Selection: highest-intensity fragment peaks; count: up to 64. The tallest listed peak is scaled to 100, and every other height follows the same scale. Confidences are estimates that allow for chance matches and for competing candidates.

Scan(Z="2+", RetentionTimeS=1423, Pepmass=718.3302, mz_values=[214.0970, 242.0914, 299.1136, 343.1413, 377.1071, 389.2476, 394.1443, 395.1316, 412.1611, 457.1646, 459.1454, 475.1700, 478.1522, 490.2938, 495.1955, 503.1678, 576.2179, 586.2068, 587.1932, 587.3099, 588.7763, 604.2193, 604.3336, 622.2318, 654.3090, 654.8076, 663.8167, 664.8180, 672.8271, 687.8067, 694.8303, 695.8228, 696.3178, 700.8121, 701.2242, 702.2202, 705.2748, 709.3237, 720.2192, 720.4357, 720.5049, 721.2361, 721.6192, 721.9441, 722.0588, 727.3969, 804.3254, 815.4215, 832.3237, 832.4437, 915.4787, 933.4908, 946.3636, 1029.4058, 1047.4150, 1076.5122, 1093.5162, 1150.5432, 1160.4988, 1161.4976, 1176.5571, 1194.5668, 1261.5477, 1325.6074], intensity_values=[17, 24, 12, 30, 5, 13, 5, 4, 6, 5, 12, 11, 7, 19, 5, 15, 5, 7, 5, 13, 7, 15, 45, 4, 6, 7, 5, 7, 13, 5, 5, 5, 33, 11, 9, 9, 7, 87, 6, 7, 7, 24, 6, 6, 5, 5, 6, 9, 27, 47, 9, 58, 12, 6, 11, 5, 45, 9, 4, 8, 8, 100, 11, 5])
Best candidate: unidentified
Neutral mass: 1434.646 Da

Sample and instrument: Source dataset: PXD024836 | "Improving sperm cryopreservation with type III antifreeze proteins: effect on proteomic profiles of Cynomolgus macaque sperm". Conditions of this sample: organism: Macaca fascicularis; material: sperm. The proteins were cleaved with trypsin. Which instrument? timsTOF Pro.